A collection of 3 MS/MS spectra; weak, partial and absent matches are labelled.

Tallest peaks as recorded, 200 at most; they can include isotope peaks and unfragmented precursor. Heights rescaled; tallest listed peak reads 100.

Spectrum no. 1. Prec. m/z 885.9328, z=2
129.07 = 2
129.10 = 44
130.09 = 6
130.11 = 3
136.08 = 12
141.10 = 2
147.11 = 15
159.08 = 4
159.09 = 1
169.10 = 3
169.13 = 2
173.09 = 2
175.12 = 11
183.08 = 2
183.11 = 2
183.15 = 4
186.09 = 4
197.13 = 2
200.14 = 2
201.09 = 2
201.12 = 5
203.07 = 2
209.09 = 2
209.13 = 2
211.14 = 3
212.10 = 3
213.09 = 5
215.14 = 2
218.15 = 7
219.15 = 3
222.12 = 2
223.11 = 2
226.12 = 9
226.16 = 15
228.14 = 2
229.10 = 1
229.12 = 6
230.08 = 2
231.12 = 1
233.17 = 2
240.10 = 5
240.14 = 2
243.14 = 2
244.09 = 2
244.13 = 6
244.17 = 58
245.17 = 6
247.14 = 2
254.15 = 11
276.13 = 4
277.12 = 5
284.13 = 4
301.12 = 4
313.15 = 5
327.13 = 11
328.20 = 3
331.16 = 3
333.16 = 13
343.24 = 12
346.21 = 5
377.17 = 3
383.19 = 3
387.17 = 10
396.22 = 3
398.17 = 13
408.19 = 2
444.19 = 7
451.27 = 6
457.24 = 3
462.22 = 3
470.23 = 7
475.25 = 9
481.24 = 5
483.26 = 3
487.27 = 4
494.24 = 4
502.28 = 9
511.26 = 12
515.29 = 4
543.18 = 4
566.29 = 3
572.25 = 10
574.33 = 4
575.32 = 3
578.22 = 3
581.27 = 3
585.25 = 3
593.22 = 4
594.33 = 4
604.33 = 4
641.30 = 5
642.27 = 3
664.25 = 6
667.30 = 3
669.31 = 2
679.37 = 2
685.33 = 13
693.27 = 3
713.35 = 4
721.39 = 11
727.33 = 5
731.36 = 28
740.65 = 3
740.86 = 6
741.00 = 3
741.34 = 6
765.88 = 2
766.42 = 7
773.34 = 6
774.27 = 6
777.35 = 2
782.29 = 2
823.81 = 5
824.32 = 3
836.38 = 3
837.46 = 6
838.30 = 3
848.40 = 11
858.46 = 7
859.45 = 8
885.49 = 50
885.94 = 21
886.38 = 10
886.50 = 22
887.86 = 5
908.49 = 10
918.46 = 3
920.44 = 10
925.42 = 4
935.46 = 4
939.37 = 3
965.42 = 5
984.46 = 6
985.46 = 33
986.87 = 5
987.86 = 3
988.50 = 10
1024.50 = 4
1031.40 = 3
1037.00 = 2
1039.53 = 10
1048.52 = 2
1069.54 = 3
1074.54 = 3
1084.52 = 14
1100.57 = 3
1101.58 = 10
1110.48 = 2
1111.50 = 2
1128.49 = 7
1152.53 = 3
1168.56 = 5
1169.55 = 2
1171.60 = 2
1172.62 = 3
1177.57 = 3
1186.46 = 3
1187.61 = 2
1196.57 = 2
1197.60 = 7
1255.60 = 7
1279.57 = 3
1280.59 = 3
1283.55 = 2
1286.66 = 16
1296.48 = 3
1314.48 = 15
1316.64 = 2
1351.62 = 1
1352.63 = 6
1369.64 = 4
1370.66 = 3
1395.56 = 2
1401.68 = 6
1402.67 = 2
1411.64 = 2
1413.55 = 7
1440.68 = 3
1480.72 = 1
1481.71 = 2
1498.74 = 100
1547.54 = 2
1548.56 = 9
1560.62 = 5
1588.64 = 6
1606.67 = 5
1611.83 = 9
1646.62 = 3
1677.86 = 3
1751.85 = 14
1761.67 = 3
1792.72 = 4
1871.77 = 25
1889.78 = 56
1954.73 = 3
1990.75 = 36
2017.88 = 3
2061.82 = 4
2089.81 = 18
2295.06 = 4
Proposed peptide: VETANSEMAASLDYLR with an M+1 precursor
Confidence: good
Assignments:
- imm(Y), 136.08
- y1, 175.12
- a2, 201.12
- b2, 229.12
- b4-H2O, 383.19
- y3, 451.27
- y9-H2O 2+, 511.26
- y4, 566.29
- b6-NH3, 585.25
- y5, 679.37
- y12 2+, 685.33
- y6, 766.42
- y7, 837.46
- y8, 908.49
- y9, 1039.53
- y10, 1168.56
- y11, 1255.60
- y12-H2O, 1351.62
- y12-NH3, 1352.63
- y12, 1369.64
- y13, 1440.68

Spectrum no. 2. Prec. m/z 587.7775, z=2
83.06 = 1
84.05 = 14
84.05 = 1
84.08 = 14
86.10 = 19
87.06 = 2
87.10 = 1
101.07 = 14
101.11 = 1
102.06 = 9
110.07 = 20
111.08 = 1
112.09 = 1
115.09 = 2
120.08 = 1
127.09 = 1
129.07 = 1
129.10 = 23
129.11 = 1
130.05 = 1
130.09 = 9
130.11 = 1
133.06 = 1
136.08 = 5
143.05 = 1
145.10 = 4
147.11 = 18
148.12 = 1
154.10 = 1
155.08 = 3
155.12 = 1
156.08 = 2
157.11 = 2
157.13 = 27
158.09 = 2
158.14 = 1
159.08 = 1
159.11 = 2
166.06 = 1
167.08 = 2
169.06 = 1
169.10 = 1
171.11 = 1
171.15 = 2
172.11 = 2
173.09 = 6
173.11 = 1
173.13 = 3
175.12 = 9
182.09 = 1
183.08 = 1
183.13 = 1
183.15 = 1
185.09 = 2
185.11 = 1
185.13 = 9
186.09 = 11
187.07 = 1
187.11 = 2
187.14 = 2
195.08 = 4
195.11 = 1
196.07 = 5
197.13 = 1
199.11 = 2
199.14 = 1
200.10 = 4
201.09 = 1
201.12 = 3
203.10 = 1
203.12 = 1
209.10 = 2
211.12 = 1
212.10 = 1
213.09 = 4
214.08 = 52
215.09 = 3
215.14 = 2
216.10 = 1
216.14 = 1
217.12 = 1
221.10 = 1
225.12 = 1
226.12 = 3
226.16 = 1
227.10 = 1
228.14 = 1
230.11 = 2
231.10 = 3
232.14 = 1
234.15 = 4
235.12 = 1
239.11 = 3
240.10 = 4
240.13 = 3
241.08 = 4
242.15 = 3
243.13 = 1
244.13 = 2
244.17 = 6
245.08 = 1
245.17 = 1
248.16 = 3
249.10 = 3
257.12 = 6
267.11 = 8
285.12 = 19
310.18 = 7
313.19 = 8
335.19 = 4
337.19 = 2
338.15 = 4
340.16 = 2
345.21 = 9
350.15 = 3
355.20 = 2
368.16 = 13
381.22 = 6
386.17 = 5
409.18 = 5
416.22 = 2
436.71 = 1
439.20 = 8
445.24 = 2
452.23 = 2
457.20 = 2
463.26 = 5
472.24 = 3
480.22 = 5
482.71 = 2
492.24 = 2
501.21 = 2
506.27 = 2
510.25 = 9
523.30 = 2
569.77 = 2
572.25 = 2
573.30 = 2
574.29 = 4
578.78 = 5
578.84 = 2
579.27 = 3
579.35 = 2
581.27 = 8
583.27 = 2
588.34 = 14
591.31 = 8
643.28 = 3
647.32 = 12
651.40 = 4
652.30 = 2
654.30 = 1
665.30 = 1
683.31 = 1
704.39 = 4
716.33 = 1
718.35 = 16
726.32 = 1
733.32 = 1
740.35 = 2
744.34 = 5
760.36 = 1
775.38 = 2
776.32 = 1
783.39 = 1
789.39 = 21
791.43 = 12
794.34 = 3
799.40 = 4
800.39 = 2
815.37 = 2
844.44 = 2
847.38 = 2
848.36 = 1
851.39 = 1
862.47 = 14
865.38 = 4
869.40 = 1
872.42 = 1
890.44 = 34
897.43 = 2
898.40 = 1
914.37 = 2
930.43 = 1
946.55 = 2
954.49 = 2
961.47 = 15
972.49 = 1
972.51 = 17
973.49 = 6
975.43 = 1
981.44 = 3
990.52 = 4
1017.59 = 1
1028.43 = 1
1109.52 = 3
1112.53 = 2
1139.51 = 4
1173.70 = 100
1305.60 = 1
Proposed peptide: (+27.99)-NAATAAHEAYK
Confidence: fair
Assignments:
- imm(E-H2O), 84.05
- imm(K-NH3), 84.08
- imm(N), 87.06
- imm(K), 101.11
- imm(E), 102.06
- imm(H), 110.07
- imm(H) isotope, 111.08
- y1-H2O, 129.10
- y1-NH3, 130.09
- imm(Y), 136.08
- b1, 143.05
- y1, 147.11
- y1 isotope, 148.12
- a2, 186.09
- b2-H2O, 196.07
- b2, 214.08
- b2 isotope, 215.09
- internal AAT-H2O, 226.12
- internal AAT, 244.13
- a3, 257.12
- b3-H2O, 267.11
- b3, 285.12
- y2, 310.18
- internal AHE, 338.15
- b4-H2O, 368.16
- y3, 381.22
- b4, 386.17
- y8-H2O 2+, 436.71
- b5-H2O, 439.20
- b5, 457.20
- y9-H2O 2+, 472.24
- y4-H2O, 492.24
- internal HEAY, 501.21
- precursor-H2O 2+, 578.78
- y5, 647.32
- b7, 665.30
- y6, 718.35
- b8-H2O, 776.32
- y7, 789.39
- b8, 794.34
- b9-H2O, 847.38
- b9-NH3, 848.36
- b9, 865.38
- y8-H2O, 872.42
- y8, 890.44
- y9, 961.47
- b10, 1028.43

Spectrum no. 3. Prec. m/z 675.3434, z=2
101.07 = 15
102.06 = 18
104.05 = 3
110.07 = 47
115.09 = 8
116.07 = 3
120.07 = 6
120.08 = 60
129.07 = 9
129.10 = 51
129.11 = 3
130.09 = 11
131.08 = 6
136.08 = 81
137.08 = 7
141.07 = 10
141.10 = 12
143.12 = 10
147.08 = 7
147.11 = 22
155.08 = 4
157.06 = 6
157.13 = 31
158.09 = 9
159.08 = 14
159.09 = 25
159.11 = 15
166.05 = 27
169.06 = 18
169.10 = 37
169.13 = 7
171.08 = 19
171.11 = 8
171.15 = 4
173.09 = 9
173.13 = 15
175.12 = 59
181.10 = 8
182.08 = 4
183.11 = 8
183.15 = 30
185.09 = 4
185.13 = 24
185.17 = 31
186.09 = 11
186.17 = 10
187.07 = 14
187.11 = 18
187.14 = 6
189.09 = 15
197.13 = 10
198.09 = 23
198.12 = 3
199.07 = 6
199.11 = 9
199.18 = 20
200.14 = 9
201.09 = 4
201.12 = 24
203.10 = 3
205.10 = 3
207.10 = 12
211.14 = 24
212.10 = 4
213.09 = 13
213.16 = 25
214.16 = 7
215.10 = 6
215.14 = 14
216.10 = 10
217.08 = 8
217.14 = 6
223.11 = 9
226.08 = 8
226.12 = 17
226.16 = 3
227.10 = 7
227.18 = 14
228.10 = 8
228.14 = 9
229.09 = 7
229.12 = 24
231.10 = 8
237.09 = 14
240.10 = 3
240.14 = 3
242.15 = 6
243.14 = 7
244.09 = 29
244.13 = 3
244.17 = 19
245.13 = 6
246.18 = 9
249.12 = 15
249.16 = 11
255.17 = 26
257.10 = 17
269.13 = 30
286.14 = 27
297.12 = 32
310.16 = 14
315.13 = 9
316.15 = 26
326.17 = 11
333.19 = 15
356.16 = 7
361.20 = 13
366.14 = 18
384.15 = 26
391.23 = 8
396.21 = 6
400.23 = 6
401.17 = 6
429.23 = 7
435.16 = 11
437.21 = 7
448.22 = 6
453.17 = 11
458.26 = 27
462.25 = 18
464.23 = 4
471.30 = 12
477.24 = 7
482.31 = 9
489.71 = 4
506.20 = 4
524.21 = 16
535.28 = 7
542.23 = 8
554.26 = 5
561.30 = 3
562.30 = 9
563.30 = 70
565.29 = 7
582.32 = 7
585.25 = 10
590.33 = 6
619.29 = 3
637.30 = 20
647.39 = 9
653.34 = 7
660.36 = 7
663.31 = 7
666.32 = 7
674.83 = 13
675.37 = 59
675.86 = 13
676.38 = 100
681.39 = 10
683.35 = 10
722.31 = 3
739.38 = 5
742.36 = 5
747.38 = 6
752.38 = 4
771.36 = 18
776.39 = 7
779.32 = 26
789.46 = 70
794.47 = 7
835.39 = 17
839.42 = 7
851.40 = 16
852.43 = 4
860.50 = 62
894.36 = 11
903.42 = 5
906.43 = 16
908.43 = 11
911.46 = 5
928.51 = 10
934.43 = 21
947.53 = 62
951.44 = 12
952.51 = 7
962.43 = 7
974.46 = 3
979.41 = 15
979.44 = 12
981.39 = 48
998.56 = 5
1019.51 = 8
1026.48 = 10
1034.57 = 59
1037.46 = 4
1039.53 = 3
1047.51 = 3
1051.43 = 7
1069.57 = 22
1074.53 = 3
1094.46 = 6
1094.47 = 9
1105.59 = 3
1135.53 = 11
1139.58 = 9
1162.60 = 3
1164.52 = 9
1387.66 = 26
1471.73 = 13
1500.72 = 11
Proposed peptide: EGGASSAILTTWR with an M+1 precursor
Confidence: firm
Assignments:
- a1, 102.06
- imm(R), 129.11
- y1-NH3, 158.09
- a2, 159.08
- imm(W), 159.09
- b2-H2O, 169.06
- y1, 175.12
- internal GGA, 186.09
- b2, 187.07
- a3, 216.10
- b3-H2O, 226.08
- b3, 244.09
- b4-H2O, 297.12
- b4, 315.13
- y2, 361.20
- b5-H2O, 384.15
- y3, 462.25
- b7-H2O, 542.23
- y4, 563.30
- y6, 789.46
- y7, 860.50
- y8, 947.53
- y9, 1034.57

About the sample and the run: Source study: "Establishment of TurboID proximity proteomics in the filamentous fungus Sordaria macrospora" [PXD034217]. Species: Sordaria macrospora. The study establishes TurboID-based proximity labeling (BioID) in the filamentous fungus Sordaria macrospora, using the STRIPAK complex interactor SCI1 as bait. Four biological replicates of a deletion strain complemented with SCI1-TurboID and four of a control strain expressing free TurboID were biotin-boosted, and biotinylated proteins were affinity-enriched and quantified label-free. Mycelium ground in liquid nitrogen, lysed, SDS-denatured; biotinylated proteins enriched on Strep-Tactin Sepharose, short SDS-PAGE, in-gel trypsin digest, C18 StageTips; nanoLC C18 50 cm, Q Exactive HF, HCD, label-free quantification (MaxQuant). Digestion protease: trypsin. These spectra were measured on Q Exactive HF. Multiply charged fragments may be listed at their singly charged m/z, since the data were charge-deconvoluted.